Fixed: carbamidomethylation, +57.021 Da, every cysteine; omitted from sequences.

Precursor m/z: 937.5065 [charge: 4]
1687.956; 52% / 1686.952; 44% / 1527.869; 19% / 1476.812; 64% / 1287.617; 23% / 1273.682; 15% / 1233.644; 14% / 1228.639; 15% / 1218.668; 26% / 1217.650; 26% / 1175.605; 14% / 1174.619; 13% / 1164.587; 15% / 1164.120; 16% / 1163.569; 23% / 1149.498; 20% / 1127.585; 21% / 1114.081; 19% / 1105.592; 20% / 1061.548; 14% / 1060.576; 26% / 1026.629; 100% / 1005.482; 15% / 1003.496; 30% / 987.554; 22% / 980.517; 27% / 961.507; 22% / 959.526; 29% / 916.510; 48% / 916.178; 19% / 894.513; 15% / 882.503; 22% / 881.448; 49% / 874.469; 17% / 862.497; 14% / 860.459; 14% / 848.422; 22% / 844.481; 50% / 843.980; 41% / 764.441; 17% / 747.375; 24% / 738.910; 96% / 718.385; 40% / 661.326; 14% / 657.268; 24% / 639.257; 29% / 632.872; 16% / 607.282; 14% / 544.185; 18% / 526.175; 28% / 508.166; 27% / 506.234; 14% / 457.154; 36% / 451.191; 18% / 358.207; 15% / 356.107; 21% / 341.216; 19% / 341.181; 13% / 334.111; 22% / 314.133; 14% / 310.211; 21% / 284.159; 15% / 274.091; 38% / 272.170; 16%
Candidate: EEDTSLLNVTPDGHVLQIVPIPDTHPLLVFVNPK
Conf.: 0.60
Runners-up: none of these, probability 0.40
Measured neutral mass: 3745.997 Da
Peaks accounted for:
1026.629 y9
738.910 y13²⁺
1476.812 y13
1687.956 y15 isotope
844.481 y15²⁺ isotope
916.510 y25³⁺ isotope
1686.952 y15
843.980 y15²⁺
457.154 b4-H2O
657.268 b6-H2O
882.503 y24³⁺
310.211 internal IVP
1127.585 b21-NH3²⁺
356.107 b3-H2O
341.216 internal LLN
916.178 y25³⁺
1527.869 y28-H2O²⁺
451.191 internal PDTH
544.185 b5-H2O
632.872 y11²⁺
358.207 y3
314.133 internal TPD
1175.605 b22-H2O²⁺
661.326 internal PIPDTH
506.234 internal PDGHV
341.181 y3-NH3

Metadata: Taxonomy: Sparus aurata. The protease used was trypsin. Instrument for these spectra: Q Exactive.